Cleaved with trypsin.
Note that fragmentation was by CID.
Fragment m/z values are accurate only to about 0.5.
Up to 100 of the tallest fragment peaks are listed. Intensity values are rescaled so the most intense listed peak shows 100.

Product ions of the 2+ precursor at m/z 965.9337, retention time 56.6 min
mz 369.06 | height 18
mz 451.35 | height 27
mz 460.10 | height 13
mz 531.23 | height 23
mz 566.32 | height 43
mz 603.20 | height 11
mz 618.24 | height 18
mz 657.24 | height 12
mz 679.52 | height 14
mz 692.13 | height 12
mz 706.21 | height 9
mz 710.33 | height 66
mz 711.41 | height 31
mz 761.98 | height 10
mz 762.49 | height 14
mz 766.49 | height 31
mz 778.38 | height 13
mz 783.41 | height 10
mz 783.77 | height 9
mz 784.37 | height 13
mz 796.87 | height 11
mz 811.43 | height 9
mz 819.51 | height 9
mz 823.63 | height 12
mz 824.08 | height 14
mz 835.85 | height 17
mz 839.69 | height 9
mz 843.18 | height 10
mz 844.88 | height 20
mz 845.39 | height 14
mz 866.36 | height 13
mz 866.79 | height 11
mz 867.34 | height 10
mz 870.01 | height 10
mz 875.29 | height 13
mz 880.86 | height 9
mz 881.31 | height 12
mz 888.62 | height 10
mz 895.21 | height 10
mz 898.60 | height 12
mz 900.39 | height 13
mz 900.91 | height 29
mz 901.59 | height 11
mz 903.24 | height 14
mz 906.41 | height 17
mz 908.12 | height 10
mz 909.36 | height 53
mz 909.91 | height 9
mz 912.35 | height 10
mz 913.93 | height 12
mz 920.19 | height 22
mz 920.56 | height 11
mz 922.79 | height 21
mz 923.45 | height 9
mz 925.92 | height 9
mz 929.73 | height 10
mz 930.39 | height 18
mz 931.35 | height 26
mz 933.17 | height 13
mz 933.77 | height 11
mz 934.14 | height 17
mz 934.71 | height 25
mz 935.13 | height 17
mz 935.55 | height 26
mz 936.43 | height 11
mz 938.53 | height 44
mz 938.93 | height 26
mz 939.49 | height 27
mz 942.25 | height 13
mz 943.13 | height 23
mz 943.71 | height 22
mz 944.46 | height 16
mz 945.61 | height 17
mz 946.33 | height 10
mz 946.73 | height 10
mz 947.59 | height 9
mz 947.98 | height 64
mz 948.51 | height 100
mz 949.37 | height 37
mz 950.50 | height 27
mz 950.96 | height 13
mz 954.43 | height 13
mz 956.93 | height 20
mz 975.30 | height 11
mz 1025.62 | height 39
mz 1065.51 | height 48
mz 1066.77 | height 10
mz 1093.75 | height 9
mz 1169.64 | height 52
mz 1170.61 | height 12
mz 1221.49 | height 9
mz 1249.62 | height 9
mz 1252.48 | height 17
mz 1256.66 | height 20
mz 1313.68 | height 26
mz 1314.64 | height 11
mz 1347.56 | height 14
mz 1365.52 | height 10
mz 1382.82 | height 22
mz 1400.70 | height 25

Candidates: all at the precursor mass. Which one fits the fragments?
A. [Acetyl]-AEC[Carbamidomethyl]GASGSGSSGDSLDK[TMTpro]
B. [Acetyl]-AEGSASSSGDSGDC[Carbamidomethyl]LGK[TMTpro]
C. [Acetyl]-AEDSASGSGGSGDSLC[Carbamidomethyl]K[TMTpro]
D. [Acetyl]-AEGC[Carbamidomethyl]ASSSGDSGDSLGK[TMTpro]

A
Ion types: b and y; matched: 22 for A, 3 for B, 6 for C and 11 for D.

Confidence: 0.99
Fragment assignments:
451.35: y1
460.10: b4
531.23: b5
566.32: y2
618.24: b6
657.24: b7-H2O
679.52: y3
766.49: y4
844.88: y15++
906.41: b10
909.36: y16++
920.56: y6-H2O
938.53: y6
956.93: precursor-H2O++
1025.62: y7
1169.64: y9
1170.61: y9 13C
1252.48: b14
1256.66: y10
1313.68: y11
1314.64: y11 13C
1347.56: b15-H2O
1365.52: b15
1400.70: y12